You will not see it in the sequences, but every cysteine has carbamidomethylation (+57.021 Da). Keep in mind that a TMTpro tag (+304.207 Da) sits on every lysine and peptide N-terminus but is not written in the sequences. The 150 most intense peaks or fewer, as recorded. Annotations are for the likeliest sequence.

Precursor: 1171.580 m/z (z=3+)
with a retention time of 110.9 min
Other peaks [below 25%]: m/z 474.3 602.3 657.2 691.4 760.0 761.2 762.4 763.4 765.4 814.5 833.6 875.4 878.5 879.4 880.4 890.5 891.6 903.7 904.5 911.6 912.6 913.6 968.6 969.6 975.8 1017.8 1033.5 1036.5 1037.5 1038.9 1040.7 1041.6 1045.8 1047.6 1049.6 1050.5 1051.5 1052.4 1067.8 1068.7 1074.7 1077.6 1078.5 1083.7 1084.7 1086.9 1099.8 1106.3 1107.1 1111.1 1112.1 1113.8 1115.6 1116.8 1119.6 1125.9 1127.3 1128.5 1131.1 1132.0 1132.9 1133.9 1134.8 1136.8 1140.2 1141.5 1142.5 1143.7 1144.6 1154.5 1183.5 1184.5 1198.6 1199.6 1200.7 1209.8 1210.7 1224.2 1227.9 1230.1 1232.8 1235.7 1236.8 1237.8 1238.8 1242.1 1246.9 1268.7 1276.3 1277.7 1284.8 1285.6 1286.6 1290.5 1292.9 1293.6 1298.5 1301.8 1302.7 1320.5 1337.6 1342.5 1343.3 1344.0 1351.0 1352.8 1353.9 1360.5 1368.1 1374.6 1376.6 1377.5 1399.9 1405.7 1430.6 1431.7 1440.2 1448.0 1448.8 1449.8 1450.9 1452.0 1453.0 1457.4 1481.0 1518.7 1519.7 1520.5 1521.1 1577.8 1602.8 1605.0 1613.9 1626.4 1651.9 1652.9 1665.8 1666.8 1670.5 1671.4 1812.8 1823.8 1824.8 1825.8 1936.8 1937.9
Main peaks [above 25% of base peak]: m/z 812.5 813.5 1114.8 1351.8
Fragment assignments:
| m/z | ion |
|---|---|
| 474.3 | y3 |
| 812.5 | y6 |
| 911.6 | y7 |
| 1040.7 | y8 |
| 1198.6 | y10 |
| 1285.6 | y11 |
| 1448.8 | y12 |
| 1376.6 | y24^2 |
| 691.4 | b4 |
| 762.4 | b5 |
| 890.5 | b7 |
| 1050.5 | b8 |
| 1405.7 | b11 |
| 1518.7 | b12 |
| 1665.8 | b13 |
| 833.6 | b13^2 |
| 1823.8 | b15 |
| 1114.8 | b18^2 |
| 1351.0 | b23^2 |
| 1268.7 | y11-NH3 |
| 903.7 | b15-H2O^2 |
| 763.4 | b5 isotope |
| 813.5 | y6 isotope |
| 891.6 | b7 isotope |
| 1051.5 | b8 isotope |
| 1519.7 | b12 isotope |
| 1666.8 | b13 isotope |
| 1824.8 | b15 isotope |
Possible sequences:
1. EGEAAGACPEEIFSALQYSGTEVPLQWLR (confidence 0.99)
Molecular formula: C150[13C]7H239N37[15N]2O50S | Bond coverage: 15 of 28 | Source protein: E3 ubiquitin-protein ligase RNF31 (RNF31, Q96EP0) | Location: 497-525

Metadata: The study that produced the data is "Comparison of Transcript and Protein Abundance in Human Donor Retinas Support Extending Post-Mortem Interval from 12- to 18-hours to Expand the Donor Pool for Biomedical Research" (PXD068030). The sample was obtained from Homo sapiens. The sample: material: retina (macular punch inferior to fovea); mixed in multiplex: post-mortem interval 12 h and 18 h, 7 donors; fraction: high pH fraction 27% acetonitrile. Enzyme used for proteolysis: trypsin. Instrument and fragmentation method: Orbitrap Eclipse, CID. Expect fragment mass errors of up to 0.5 m/z.